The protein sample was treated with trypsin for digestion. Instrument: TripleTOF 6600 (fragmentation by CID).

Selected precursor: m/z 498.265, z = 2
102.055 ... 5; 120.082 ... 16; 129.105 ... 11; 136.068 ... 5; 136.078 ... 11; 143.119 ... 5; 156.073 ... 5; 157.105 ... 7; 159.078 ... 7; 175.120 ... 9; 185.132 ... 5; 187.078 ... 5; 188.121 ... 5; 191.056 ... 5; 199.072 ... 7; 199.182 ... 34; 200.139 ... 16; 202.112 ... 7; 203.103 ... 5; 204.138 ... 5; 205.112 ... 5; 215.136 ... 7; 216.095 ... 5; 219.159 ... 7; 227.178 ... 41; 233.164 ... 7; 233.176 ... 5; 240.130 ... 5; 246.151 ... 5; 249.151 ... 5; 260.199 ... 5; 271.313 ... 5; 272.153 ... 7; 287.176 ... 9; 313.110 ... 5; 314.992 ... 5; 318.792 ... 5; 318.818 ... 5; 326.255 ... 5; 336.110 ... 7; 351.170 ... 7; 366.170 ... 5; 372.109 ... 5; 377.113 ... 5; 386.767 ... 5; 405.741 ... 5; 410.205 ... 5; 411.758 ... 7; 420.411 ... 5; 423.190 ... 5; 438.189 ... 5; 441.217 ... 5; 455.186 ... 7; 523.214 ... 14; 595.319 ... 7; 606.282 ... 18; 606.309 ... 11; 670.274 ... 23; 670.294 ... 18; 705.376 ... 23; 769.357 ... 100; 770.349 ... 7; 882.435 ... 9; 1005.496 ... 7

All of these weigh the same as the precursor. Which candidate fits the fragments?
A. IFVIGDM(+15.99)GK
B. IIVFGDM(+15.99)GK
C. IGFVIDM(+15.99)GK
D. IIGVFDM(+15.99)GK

B (IIVFGDM(+15.99)GK).

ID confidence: good
Fragment assignments: {"imm F": 120.082, "a(2)": 199.182, "y(2)": 204.138, "b(2)": 227.178, "y(3)": 351.170, "internal GDM(+15.99)G": 377.113, "y(5)": 523.214, "y(6)": 670.294, "y(7)": 769.357, "y(8)": 882.435}